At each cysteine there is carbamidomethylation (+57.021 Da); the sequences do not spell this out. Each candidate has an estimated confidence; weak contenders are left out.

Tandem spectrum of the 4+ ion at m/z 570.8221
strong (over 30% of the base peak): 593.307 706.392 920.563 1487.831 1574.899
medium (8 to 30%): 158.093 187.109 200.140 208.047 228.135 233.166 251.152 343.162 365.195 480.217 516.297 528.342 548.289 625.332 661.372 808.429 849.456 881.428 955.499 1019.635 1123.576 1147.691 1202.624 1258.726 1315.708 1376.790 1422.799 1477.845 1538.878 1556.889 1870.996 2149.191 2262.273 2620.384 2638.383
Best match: IHNIDIPTTQQVPHIEALLK - very likely, 90%
Elemental formula: C103H170N28O30; Calculated mass: 2279.2638 Da; Precursor error: -2.0 ppm; Matched intensity: 61%; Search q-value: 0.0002; Protein: Structural maintenance of chromosomes flexible hinge domain-containing protein 1 (SMCHD1, A6NHR9); Protein positions: 1674-1693; Neutral mass: 2279.259 Da; Order not shown by the fragments: I1-H2, I4-D5, T9-Q10, P13-K20
Interpreted peaks: internal-NI-CO (200.140); internal-NI (228.135); b2 (251.152); internal-NID (343.162); b3 (365.195); internal-PHIEA (548.289); b5 (593.307); internal-PHIEAL (661.372); b6 (706.392); y8 (920.563); y9 (1019.635); y10 (1147.691); y11-NH3 (1258.726); y12 (1376.790); y13 (1477.845); y14-H2O (1556.889); y14 (1574.899); y19-H2O (2149.191)

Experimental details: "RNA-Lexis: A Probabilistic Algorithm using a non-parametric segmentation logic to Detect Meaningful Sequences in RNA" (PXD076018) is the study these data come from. Origin (species): Homo sapiens. For digestion, trypsin was used. Source instrument: Orbitrap Exploris 480. Fragment m/z values are singly charged equivalents where a charge could be assigned, and as recorded otherwise.